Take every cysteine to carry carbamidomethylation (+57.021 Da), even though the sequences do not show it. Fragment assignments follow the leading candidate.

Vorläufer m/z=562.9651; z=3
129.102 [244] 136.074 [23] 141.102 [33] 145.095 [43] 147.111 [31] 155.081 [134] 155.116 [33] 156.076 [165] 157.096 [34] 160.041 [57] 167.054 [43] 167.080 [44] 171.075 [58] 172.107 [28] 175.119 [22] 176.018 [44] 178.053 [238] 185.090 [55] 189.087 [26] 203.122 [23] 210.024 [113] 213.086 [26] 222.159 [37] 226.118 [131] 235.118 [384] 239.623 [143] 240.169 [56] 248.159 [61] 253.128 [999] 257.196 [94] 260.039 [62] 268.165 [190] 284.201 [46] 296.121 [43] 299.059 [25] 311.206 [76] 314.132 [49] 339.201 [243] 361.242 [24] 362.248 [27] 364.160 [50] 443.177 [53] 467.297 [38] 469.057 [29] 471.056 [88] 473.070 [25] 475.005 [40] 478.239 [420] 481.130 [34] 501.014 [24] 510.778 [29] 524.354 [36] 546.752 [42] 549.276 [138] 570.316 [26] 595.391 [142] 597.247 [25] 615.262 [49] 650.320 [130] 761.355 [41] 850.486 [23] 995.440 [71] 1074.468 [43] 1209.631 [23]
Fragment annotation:
y1 156.076
y2 253.128
y4 478.239
y4^2+ 239.623
y5 549.276
y6 650.320
y9 995.440
y10^2+ 546.752
b2 257.196
b2^2+ 129.102
b5 524.354
b6 595.391
y2-H2O 235.118
y3-NH3 364.160
y7-H2O 761.355
b2-NH3 240.169
PG internal 155.081
PS-CO internal 157.096
PS-H2O internal 167.080
PS internal 185.090
PQ internal 226.118
PGL internal 268.165
PSE-H2O internal 296.121
PSE internal 314.132
PGLA internal 339.201
PSEE internal 443.177
PSEETA internal 615.262
Peptide call: KKPGLAPSEETAPQPH
Match probability: 0.99
Other candidates: none
Mass error: -0.1 ppm; Intensity explained: 72%; Protein: Capping protein-inhibiting regulator of actin dynamics (Cracd, Q5PR69); Neutral mass: 1685.873 Da; Cleavage: one end was not made by the enzyme

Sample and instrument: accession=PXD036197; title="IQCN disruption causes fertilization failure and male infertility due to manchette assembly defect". The biological source of the sample is Mus musculus. Conditions of this sample: strain: C57BL/6J; material: testis; time: 8 weeks of age; extract: calmodulin immunoprecipitation eluate. The peptides come from proteins digested with trypsin. Spectra from Q Exactive HF. These are deconvoluted peaks, so an ion of higher charge, the precursor included, can appear at its 1+ m/z.